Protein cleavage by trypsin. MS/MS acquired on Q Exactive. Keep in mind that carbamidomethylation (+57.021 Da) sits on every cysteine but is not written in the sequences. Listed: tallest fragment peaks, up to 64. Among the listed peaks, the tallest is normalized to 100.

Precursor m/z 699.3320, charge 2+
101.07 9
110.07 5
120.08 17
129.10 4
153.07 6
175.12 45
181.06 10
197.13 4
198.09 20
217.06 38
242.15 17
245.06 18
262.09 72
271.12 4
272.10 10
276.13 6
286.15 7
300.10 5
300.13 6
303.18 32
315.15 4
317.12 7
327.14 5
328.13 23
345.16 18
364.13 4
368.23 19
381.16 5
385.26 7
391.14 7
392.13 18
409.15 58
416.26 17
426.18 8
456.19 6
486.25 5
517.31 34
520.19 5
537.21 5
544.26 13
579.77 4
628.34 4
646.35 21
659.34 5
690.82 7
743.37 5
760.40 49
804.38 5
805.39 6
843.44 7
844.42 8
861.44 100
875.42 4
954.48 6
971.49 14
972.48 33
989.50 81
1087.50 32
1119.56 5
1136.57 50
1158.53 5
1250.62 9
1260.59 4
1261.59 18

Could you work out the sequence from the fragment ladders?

The neutral mass calculated from the precursor m/z 699.3320 and charge 2+ is 1396.649 Da.

y ions: C-terminus first, starting mass water plus a proton (19.018):
y1 175.12: +156.10 = R
y2 303.18: +128.06 = Q
y3 416.26: +113.08 = L/I
y4 517.31: +101.05 = T
y5 646.35: +129.04 = E
y6 760.40: +114.05 = N
y7 861.44: +101.04 = T
y8 989.50: +128.06 = Q
y9 1136.57: +147.07 = F
y10 1250.62: +114.05 = N
Beyond the last y ion, up to the whole peptide (MH+): 147.04 = M(+15.99)

Start at 1.007 (a proton) and follow the b series from the N-terminus:
b2 262.09: +261.08 = a gap that could be C(+57.02) + T, or M(+15.99) + N
b3 409.15: +147.06 = F
b4 537.21: +128.06 = Q

With a calculated mass of 1396.641 Da, M(+15.99)NFQTNETIQR is the matched peptide. These steps cannot tell L from I.

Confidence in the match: confident, 99%
Fragment matches: {"101.07": "Imm-Q", "120.08": "Imm-F", "175.12": "y1", "198.09": "b2-CH4SO", "242.15": "int IQ", "245.06": "b2-NH3", "262.09": "b2", "276.13": "int FQ", "286.15": "y2-NH3", "303.18": "y2", "345.16": "b3-CH4SO", "381.16": "a3", "391.14": "b3-H2O", "392.13": "b3-NH3", "409.15": "b3", "416.26": "y3", "486.25": "y8-H2O++", "517.31": "y4", "520.19": "b4-NH3", "537.21": "b4", "628.34": "y5-H2O", "646.35": "y5", "690.82": "precursor-NH3++", "743.37": "y6-NH3", "760.40": "y6", "843.44": "y7-H2O", "844.42": "y7-NH3", "861.44": "y7", "971.49": "y8-H2O", "972.48": "y8-NH3", "989.50": "y8", "1136.57": "y9", "1250.62": "y10"}